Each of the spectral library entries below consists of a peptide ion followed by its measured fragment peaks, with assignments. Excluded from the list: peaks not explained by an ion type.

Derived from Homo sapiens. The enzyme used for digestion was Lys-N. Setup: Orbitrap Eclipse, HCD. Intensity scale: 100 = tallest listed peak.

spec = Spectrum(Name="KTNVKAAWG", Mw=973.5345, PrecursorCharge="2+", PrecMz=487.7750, MZ=[159.091, 212.139, 262.118, 315.165, 327.167, 413.247, 415.268, 426.237, 441.746, 443.259, 450.257, 457.253, 478.771, 479.262, 532.286, 571.358, 624.380, 625.364, 631.357, 642.383, 685.433, 695.416, 696.407, 713.430, 745.399, 846.439], intensity=[100, 15, 69, 32, 11, 20, 16, 18, 12, 30, 24, 36, 20, 29, 44, 19, 22, 12, 14, 35, 12, 16, 25, 61, 39, 61], ann=["immonium W", "b(2)-H2O", "y(2)", "internal TNV", "b(3)-NH3", "internal NVKA", "a(4)", "b(4)-NH3", "b(8)-NH3(2+)", "b(4)", "b(8)(2+)", "internal KAAW", "parent-H2O(2+)", "parent-NH3(2+)", "y(5)", "b(5)", "b(6)-H2O", "b(6)-NH3", "y(6)", "b(6)", "a(7)", "b(7)-H2O", "b(7)-NH3", "b(7)", "y(7)", "y(8)"])
Confidence in the match: secure, 99%

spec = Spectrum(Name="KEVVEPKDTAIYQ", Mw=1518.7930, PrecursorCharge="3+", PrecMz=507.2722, MZ=[130.050, 136.075, 147.076, 240.133, 293.113, 310.139, 357.213, 456.280, 549.297, 585.324, 626.348, 1097.583], intensity=[69, 88, 100, 20, 9, 35, 12, 11, 11, 32, 19, 11], ann=["y(1)-NH3", "immonium Y", "y(1)", "b(2)-H2O", "y(2)-NH3", "y(2)", "b(3)", "b(4)", "b(10)(2+)", "b(5)", "internal PKDTAI", "b(10)"])
Confidence in the match: secure, 99%

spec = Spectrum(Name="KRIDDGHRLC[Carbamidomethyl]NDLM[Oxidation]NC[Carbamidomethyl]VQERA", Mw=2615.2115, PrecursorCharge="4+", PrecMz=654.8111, MZ=[133.043, 375.197, 486.230, 489.763, 494.240, 503.257, 513.318, 531.936, 602.323, 628.348, 683.347, 732.345, 740.857, 762.359, 797.400, 859.371, 870.921, 876.399, 927.941, 959.439, 1023.432], intensity=[8, 12, 8, 8, 63, 45, 7, 9, 43, 19, 8, 11, 100, 21, 45, 9, 18, 31, 10, 7, 6], ann=["immonium C(cam)", "y(3)", "y(4)-NH3", "b(8)(2+)", "b(12)(3+)", "y(4)", "b(4)", "b(13)(3+)", "y(5)", "b(5)", "b(11)(2+)", "b(12)-NH3(2+)", "b(12)(2+)", "y(6)", "b(13)(2+)", "y(7)-NH3", "b(14)(2+)", "y(7)", "b(15)(2+)", "y(8)-CH4SO", "y(8)"])
Confidence in the match: secure, 99%